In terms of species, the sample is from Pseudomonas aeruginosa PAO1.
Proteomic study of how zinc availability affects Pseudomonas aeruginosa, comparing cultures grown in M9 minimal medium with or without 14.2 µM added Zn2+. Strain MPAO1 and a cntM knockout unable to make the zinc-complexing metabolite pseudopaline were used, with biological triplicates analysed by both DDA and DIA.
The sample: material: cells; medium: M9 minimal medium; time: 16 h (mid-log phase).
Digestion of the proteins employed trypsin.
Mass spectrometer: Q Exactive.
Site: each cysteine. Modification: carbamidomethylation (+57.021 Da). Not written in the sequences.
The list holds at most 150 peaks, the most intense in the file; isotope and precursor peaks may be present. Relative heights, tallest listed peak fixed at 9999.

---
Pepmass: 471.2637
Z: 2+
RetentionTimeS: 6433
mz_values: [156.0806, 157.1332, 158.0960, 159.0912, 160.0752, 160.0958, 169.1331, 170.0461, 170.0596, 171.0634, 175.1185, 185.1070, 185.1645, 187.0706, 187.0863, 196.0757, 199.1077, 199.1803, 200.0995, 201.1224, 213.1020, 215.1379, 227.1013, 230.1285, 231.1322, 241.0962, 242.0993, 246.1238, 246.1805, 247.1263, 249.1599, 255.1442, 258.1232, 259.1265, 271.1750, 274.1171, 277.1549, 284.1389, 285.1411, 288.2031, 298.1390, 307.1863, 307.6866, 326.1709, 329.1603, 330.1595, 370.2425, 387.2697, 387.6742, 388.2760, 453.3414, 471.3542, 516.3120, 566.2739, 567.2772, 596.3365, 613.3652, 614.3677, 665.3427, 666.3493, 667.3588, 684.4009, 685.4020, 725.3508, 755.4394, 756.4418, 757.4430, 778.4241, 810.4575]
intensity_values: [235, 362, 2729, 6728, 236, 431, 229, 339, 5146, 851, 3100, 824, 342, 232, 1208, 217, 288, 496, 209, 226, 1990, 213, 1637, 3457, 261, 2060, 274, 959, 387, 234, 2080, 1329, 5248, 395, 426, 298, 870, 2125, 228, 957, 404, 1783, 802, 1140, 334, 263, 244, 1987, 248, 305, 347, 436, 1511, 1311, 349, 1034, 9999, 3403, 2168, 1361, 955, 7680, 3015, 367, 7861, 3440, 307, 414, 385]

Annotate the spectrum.
175.1185 (y1 +R), 288.2031 (y2 +L), 387.2697 (y3 +V), 516.3120 (y4 +E), 613.3652 (y5 +P), 307.1863 (y5^2+), 684.4009 (y6 +A), 755.4394 (y7 +A), 258.1232 (b2 +WA), 329.1603 (b3 +A), 271.1750 (y2-17), 370.2425 (y3-17), 596.3365 (y5-17), 230.1285 (a2), 199.1077 (internal PE-28), 227.1013 (internal PE), 298.1390 (internal APE), 326.1709 (internal PEV), 159.0912 (W immonium), 160.0958 (W immonium M+1), 231.1322 (a2 M+1), 259.1265 (b2 M+1), 307.6866 (y5^2+ M+1), 388.2760 (y3 M+1), 614.3677 (y5 M+1), 685.4020 (y6 M+1), 756.4418 (y7 M+1), 757.4430 (y7 M+2)

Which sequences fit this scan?
WAAPEVLR - very strong, 99%

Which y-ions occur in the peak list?
y1, y2, y3, y4, y5, y6 and y7.